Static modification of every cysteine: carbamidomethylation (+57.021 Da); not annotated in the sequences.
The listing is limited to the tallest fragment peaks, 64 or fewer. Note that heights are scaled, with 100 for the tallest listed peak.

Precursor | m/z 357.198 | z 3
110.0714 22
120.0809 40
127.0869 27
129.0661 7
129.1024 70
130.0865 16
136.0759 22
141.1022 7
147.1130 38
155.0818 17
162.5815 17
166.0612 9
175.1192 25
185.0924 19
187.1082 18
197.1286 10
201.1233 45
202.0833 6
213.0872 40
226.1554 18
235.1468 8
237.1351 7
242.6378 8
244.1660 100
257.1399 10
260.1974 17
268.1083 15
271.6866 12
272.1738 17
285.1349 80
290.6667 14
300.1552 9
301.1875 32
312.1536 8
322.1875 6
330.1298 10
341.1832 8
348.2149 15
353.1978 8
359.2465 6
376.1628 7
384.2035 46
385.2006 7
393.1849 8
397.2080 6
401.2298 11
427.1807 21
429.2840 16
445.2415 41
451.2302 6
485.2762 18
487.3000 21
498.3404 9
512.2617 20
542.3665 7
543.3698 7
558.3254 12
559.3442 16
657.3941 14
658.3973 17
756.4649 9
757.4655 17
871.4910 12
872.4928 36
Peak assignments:
ion	m/z
immonium H	110.0714
immonium F	120.0809
y1-H2O+	129.1024
y1-NH3+	130.0865
y1+	147.1130
y2-H2O+	226.1554
y2+	244.1660
a2+	257.1399
b2+	285.1349
y3-NH3+	341.1832
b3+	384.2035
y4+	445.2415
b4+	512.2617
y5+	558.3254
ID: FHVQLSNPK
ID confidence: high, 99%
Next best: none
Mods: none; Chemical formula: C49H76N14O13; Monoisotopic mass: 1068.5716 Da; Explained intensity: 42%; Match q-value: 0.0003; Residues whose order the peaks leave open: F1-H2, S6-N7

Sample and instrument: The sample was obtained from Homo sapiens. Conditions of this sample: material: integrin adhesion complexes from keratinocytes; time: 72 h culture; extract: DTBP-crosslinked integrin adhesion complex isolation, in-gel trypsin digestion. Digestion was done with trypsin. Mass spectrometer used: Q Exactive HF.